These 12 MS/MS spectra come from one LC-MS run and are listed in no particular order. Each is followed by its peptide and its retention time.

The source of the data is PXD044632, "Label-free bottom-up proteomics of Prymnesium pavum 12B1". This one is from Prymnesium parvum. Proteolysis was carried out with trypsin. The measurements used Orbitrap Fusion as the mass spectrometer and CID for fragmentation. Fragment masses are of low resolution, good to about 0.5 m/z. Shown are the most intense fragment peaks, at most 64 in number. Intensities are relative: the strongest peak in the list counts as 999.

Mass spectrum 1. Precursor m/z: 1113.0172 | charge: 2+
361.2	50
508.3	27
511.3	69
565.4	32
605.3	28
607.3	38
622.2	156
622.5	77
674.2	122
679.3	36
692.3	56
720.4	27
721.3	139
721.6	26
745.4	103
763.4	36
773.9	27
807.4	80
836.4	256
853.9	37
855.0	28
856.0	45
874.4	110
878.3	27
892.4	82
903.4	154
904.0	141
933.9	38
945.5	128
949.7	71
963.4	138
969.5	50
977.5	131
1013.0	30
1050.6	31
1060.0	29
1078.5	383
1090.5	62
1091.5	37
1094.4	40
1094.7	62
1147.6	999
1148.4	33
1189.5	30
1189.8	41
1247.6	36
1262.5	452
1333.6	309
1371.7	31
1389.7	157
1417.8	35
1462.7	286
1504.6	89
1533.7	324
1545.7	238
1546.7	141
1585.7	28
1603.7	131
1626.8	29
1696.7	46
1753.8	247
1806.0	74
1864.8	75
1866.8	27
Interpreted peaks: y3 (361.2), y4 (508.3), y6 (622.2), y7 (721.3), y8 (836.4), y10 (1050.6), y11 (1147.6), y12 (1262.5), y13 (1333.6), y14 (1462.7), y15 (1533.7), y16 (1696.7), y17 (1753.8), y18 (1866.8), y18++ (933.9), y19++ (969.5), y20++ (1013.0), b7 (692.3), b8 (763.4), b9 (892.4), b10 (963.4), b11 (1078.5), b14 (1389.7), b15 (1504.6), b16 (1603.7), b19 (1864.8), y6-NH3 (605.3), b6-H2O (511.3), b7-H2O (674.2), b8-H2O (745.4), b9-H2O (874.4), b10-H2O (945.5), b14-H2O (1371.7), b16-H2O (1585.7)
Leading candidate: EASALGYAEADPTLDVGGFDAR
Match confidence: 99%
Not ruled out: none
Retention time: 99.6 min

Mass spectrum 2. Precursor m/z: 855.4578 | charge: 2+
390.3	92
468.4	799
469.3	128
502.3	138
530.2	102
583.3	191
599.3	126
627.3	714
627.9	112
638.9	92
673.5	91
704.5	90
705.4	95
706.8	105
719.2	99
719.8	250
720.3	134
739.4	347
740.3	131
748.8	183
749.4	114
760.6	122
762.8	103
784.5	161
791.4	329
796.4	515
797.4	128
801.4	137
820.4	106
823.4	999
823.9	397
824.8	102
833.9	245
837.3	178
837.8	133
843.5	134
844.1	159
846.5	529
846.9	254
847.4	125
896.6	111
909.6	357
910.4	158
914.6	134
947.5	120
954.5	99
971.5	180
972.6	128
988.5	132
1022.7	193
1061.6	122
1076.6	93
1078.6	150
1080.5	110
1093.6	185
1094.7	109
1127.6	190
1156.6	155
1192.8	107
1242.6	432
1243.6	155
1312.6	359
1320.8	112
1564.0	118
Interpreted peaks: y4 (468.4), y5 (583.3), y7 (739.4), y8 (796.4), y9 (909.6), y10 (1022.7), y11 (1093.6), y12 (1192.8), y14 (1320.8), y15++ (704.5), b4 (390.3), b9 (801.4), b10 (914.6), b11 (971.5), b13 (1127.6), b14 (1242.6), y11-NH3 (1076.6), b7-H2O (599.3), b9-NH3 (784.5), b10-H2O (896.6), b11-NH3 (954.5), precursor-H2O++ (846.5), y4 M+1 (469.3), y7 M+1 (740.3), y8 M+1 (797.4), y9 M+1 (910.4), b11 M+1 (972.6), y11 M+1 (1094.7), b14 M+1 (1243.6)
Leading candidate: STNSGAVAIIGGVDPPVR
Match confidence: 99%
Not ruled out: none
Retention time: 82.0 min

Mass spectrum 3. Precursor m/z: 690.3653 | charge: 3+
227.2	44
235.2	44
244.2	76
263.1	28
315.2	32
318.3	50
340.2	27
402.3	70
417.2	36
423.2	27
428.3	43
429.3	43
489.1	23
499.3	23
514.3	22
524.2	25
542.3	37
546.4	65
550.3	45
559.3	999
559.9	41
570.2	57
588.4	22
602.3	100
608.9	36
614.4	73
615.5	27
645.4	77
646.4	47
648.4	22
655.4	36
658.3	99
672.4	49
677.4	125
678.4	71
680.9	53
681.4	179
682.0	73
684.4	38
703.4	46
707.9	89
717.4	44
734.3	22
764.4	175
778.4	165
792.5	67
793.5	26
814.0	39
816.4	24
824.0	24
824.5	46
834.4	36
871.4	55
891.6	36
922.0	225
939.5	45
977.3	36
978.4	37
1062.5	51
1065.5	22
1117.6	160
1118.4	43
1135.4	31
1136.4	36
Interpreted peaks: y11++ (658.3), y12++ (707.9), y13++ (764.4), y14++ (814.0), y15++ (871.4), y16++ (922.0), b2 (227.2), b5 (542.3), b6 (655.4), b12++ (645.4)
Leading candidate: ILTDVIVPAETHTFEVER
Match confidence: 99%
Not ruled out: none
Retention time: 90.3 min

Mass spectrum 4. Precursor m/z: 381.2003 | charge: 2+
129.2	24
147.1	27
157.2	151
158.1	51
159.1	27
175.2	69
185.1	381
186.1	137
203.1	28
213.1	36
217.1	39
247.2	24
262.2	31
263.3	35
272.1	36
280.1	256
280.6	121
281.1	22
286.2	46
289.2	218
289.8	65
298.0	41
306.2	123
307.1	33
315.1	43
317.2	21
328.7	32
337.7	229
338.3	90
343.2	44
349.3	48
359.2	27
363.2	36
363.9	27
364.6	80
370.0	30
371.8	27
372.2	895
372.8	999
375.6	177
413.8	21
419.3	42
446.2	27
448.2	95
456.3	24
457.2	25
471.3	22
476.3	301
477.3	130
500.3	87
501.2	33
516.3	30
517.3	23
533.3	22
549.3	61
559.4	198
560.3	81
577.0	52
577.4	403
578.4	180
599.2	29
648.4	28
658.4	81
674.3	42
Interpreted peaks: y1 (175.2), y2 (306.2), y3 (419.3), y4 (476.3), y5 (577.4), y6++ (337.7), b2 (185.1), b3 (286.2), b4 (343.2), b5 (456.3), y5-H2O++ (280.1), a2 or y1-H2O (157.2), y2-NH3 or y5++ (289.2), y5-H2O or a6 (559.4), precursor-H2O++ (372.2), y4 M+1 (477.3), y5 M+1 (578.4)
Leading candidate: SPTGIMR
Match confidence: 99%
Not ruled out: none
Retention time: 24.8 min

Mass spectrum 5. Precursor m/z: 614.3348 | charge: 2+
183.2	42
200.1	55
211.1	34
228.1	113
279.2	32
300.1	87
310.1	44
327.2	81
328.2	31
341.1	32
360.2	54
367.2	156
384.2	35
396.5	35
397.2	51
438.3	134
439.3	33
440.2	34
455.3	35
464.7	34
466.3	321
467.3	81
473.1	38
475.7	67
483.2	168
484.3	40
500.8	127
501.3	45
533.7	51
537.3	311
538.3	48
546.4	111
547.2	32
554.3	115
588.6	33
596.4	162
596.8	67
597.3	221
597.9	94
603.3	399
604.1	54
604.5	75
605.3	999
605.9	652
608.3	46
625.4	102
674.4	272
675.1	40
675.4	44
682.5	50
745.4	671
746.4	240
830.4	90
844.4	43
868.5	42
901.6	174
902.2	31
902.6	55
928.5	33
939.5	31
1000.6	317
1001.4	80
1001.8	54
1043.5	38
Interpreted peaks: y4 (360.2), y6 (546.4), y7 (603.3), y8 (674.4), y9 (745.4), y10 (844.4), y11 (901.6), y12 (1000.6), y12++ (500.8), b2 (228.1), b3 (327.2), b4 (384.2), b5 (483.2), b6 (554.3), b7 (625.4), b8 (682.5), b10 (868.5), b11 (939.5), b2-NH3 (211.1), b3-NH3 (310.1), b4-NH3 (367.2), b5-NH3 (466.3), b6-NH3 (537.3), b7-NH3 (608.3), a5 (455.3), a7 (597.3), precursor-H2O++ (605.3), b5-NH3 M+1 (467.3), b5 M+1 (484.3), b6-NH3 M+1 (538.3), y7 M+1 (604.1), y9 M+1 (746.4), y12 M+1 (1001.4)
Leading candidate: QVVGVAAGGEAAAK
Match confidence: 99%
Not ruled out: none
Retention time: 33.5 min

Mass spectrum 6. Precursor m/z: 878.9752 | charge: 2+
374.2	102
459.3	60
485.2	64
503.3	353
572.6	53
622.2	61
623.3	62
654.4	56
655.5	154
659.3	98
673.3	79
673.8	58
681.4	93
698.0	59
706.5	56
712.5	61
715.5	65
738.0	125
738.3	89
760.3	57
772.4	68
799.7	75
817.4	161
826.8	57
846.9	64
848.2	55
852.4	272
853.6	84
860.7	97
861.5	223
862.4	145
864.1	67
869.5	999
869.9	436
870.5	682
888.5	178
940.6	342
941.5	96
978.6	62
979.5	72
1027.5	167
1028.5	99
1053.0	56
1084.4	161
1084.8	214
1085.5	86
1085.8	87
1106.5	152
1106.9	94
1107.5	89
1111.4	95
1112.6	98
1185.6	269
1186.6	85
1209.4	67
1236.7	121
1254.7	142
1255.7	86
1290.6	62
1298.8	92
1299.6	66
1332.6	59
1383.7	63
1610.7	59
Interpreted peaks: y3 (374.2), y4 (503.3), y6 (659.3), y7 (772.4), y8 (869.5), y9 (940.6), y10 (1027.5), y11 (1084.8), y12 (1185.6), y13 (1298.8), y14++ (715.5), b4 (459.3), b6 (673.3), b8 (817.4), b9 (888.5), b13 (1254.7), b14 (1383.7), b16 (1610.7), y4-H2O (485.2), y14-H2O++ (706.5), b6-H2O (655.5), b7-H2O (712.5), b13-H2O (1236.7), precursor-H2O++ (869.9), y9 M+1 (941.5), y10 M+1 (1028.5), y12 M+1 (1186.6), b13 M+1 (1255.7), y13 M+1 (1299.6)
Leading candidate: VEVMLTGSAPLGVEVQK
Match confidence: 99%
Not ruled out: none
Retention time: 92.3 min

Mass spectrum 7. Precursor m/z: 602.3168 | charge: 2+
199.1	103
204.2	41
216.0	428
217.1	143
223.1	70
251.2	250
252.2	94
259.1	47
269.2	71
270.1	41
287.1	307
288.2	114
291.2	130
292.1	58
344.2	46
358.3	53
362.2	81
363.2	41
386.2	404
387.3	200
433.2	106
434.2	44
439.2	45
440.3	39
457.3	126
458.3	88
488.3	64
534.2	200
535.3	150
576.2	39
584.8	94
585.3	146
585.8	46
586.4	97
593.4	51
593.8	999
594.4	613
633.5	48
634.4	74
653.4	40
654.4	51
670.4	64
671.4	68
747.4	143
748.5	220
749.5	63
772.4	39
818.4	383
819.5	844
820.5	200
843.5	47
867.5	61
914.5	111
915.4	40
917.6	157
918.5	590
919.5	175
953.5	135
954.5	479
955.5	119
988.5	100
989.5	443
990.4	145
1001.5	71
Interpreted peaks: y2 (204.2), y3 (291.2), y4 (362.2), y5 (433.2), y6 (534.2), y7 (633.5), y8 (747.4), y9 (818.4), y10 (917.6), y11 (988.5), b2 (216.0), b3 (287.1), b4 (386.2), b5 (457.3), b7 (670.4), y4-H2O (344.2), b2-NH3 (199.1), b3-H2O (269.2), b5-H2O (439.2), b7-NH3 (653.4), a3 (259.1), a4 (358.3), precursor-H2O++ (593.4)
Leading candidate: NTAVANVTAASGK
Match confidence: 99%
Not ruled out: none
Retention time: 29.9 min

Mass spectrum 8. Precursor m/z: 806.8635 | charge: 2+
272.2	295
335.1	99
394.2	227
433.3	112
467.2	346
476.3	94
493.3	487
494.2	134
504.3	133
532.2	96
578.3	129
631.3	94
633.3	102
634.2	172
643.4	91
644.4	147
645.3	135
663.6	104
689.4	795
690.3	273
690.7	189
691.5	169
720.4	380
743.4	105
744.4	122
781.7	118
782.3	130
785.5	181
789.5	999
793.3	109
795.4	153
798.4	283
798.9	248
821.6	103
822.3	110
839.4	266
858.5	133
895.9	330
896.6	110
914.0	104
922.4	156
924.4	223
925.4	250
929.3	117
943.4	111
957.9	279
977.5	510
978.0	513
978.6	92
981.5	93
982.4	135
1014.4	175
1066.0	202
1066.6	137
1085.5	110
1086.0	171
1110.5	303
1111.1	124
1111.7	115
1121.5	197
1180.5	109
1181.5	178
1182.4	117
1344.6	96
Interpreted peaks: y2 (335.1), y4 (493.3), y6 (689.4), y10 (1180.5), b4 (433.3), b5 (504.3), b6 (633.3), b7 (793.3), b8 (924.4), a5 or y4-NH3 (476.3), y4 M+1 (494.2), y6 M+1 (690.3)
Leading candidate: GVLYAEC[+57.0215]MPVGTC[+57.0215]R
Match confidence: 99%
Not ruled out: none
Retention time: 76.1 min

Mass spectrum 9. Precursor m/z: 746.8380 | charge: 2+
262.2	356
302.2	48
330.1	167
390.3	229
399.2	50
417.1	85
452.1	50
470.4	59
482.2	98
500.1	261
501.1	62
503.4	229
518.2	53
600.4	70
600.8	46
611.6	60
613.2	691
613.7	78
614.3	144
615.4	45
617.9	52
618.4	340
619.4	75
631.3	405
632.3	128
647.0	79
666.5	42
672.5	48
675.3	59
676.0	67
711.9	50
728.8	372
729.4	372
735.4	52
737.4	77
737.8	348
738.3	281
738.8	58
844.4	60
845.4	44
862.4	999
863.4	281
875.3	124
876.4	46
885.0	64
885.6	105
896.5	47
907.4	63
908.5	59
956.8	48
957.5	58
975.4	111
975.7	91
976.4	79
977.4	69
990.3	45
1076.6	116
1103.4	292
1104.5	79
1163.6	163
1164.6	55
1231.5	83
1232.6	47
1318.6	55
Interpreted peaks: y2 (262.2), y3 (390.3), y4 (503.4), y5 (618.4), y7 (862.4), y8 (975.4), y9 (1076.6), y10 (1163.6), y11++ (617.9), b3 (330.1), b4 (417.1), b5 (518.2), b6 (631.3), b8 (875.3), b9 (990.3), b10 (1103.4), b11 (1231.5), b12 (1318.6), y5-H2O (600.4), y7-H2O (844.4), y8-H2O (957.5), b4-H2O (399.2), b5-H2O (500.1), b6-H2O (613.2), a3 (302.2), precursor-H2O++ (737.8), b5-H2O M+1 (501.1), y5 M+1 (619.4), b6 M+1 (632.3), y7 M+1 (863.4), b8 M+1 (876.4), b10 M+1 (1104.5), y10 M+1 (1164.6), b11 M+1 (1232.6)
Leading candidate: [+42.0106]-TDASTIDEDLQSR
Match confidence: 99%
Not ruled out: none
Retention time: 80.8 min

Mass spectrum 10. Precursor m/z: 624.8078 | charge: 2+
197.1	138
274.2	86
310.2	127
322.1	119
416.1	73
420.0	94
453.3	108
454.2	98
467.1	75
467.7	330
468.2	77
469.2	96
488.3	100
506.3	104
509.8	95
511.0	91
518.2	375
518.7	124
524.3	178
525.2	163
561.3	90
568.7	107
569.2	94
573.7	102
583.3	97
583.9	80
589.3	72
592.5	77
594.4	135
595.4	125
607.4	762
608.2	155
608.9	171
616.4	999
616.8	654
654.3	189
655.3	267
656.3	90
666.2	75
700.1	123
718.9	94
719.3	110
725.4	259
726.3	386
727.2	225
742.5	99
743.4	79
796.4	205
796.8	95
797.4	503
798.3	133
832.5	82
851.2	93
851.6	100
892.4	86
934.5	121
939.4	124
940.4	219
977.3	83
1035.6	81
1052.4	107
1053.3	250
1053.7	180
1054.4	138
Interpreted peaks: y3 (469.2), y4 (583.3), y5 (654.3), y6 (725.4), y7 (796.4), y8++ (467.7), y9++ (518.2), b4 (453.3), b5 (524.3), b7 (666.2), b2-H2O (197.1), b5-H2O (506.3)
Leading candidate: LTTHAAANYMR
Match confidence: 99%
Not ruled out: none
Retention time: 33.5 min

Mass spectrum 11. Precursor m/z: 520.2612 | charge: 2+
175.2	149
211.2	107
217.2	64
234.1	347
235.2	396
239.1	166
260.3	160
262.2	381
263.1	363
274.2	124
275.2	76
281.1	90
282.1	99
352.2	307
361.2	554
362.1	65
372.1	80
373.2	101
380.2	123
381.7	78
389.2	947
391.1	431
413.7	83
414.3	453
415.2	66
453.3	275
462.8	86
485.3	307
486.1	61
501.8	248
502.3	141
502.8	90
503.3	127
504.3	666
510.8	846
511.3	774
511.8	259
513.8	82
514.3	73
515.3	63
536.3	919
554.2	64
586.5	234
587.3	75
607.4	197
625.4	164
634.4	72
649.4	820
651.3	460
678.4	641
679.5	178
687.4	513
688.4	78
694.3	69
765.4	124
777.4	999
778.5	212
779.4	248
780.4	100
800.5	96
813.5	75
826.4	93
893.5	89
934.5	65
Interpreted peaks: y2 (275.2), y3 (389.2), y4 (536.3), y5 (649.4), y6 (777.4), y7++ (462.8), b3 (391.1), b4 (504.3), b5 (651.3), b6 (765.4), b7 (893.5), y3-NH3 (372.1), b3-H2O (373.2), b5-NH3 (634.4), a2 (235.2), precursor-H2O++ (511.3), y6 M+1 (778.5)
Leading candidate: DFQLFNQK
Match confidence: 99%
Not ruled out: none
Retention time: 81.1 min

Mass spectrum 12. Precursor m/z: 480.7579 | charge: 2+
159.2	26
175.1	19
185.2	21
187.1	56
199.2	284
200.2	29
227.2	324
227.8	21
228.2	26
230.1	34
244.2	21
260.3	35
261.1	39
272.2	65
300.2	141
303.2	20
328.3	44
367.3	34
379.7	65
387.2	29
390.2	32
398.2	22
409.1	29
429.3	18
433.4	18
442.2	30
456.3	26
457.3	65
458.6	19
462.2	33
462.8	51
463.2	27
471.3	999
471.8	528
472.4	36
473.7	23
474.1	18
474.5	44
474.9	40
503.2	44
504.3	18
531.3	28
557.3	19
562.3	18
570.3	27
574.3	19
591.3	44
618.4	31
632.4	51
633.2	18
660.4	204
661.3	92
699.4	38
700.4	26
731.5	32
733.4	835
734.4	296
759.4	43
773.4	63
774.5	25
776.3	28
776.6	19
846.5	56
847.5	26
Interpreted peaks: y2 (244.2), y6 (618.4), y7 (733.4), y8 (846.5), b5 (457.3), b6 (570.3), y2-NH3 (227.2), b7-H2O (699.4), precursor-H2O++ (471.3), y7 M+1 (734.4), y8 M+1 (847.5)
Leading candidate: NLDGGIFPK
Match confidence: 95%
Not ruled out: none
Retention time: 46.4 min